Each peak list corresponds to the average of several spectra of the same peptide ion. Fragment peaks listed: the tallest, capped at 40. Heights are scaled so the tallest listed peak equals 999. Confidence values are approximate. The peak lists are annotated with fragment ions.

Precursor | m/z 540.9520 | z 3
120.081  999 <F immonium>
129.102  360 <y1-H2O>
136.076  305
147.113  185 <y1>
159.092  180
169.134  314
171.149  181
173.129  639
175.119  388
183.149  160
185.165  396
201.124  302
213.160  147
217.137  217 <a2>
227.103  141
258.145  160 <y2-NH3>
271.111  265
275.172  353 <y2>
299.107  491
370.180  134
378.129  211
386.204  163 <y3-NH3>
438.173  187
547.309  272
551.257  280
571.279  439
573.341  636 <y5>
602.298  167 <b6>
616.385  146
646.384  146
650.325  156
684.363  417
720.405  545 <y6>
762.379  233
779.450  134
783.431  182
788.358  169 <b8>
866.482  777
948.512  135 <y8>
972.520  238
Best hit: LMATNAADIFGLQQK, secure, 99%
Molecular formula: C71H117N19O22S; Theoretical neutral mass: 1619.8341 Da; Cleavages seen: 7 of 14; Taxon: Escherichia coli; Residues whose order the peaks leave open: L1-A6, G11-Q13

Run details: Biological source: Escherichia coli. Fragmentation mode: HCD.